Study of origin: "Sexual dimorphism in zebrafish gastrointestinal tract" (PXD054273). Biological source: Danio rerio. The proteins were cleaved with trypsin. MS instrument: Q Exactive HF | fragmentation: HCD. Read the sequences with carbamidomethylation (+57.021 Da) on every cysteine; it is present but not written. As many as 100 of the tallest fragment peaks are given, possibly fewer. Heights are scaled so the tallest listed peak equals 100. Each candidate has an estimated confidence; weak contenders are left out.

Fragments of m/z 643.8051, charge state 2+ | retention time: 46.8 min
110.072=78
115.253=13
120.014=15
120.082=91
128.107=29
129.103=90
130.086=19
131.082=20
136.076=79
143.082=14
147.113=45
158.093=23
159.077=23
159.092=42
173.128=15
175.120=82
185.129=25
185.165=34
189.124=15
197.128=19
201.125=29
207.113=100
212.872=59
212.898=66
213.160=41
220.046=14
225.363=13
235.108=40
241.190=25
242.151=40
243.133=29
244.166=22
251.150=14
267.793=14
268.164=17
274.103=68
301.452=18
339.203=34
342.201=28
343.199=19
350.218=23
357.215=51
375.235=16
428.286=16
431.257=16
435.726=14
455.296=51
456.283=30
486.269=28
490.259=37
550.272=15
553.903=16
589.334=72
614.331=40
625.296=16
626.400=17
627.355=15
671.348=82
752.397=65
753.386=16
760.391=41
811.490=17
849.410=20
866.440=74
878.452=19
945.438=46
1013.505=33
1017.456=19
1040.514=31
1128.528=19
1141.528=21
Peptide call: TGDFNYVDISR
Estimated confidence: high, 99%
Elemental formula: C56H83N15O20
Theoretical neutral mass: 1285.5939 Da
Mass error: +1.4 ppm
Protein match: Cathepsin D (ctsd, Q8AWD9)
Species: Danio rerio
Termini: one end was not made by the enzyme
What each peak is:
120.082,F immonium
131.082,a2
136.076,Y immonium
158.093,y1-NH3
159.077,b2
175.120,y1
274.103,b3
375.235,y3
490.259,y4
589.334,y5
752.397,y6
849.410,y7-NH3
866.440,y7
1013.505,y8
1128.528,y9